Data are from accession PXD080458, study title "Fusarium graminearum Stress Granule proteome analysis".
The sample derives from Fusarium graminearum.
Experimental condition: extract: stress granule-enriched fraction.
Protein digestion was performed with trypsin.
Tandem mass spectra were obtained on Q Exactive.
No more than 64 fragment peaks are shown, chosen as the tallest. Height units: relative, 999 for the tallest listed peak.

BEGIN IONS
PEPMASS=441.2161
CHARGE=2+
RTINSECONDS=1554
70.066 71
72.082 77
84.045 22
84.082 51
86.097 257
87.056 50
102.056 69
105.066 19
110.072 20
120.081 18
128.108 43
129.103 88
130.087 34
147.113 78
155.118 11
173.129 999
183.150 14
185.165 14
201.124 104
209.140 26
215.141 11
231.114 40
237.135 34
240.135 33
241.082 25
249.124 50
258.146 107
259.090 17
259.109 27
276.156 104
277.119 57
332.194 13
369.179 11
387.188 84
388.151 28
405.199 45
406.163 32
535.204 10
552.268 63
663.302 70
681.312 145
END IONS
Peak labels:
147.113: y1
276.156: y2
405.199: y3
552.268: y4
681.312: y5
201.124: b2
129.103: y1-H2O
130.087: y1-NH3
258.146: y2-H2O
387.188: y3-H2O
663.302: y5-H2O
173.129: a2
249.124: internal-EF-CO
259.109: internal-EF-H2O
277.119: internal-EF
388.151: internal-EFE-H2O
406.163: internal-EFE
535.204: internal-EFEE
84.045: imm. E-H2O
84.082: imm. K-NH3
86.097: imm. L/I
102.056: imm. E
120.081: imm. F
Match: SIEFEEK
Estimated confidence: very strong
Other candidates: nothing close
Mods: none
Elemental formula: C39H60N8O15
Calculated monoisotopic mass: 880.4178 Da
Precursor error: -0.2 ppm
Intensity explained: 83%
Cleavages seen: 5 of 6
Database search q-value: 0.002
Protein's organism: Gibberella zeae
Residues the ladder does not order: S1-I2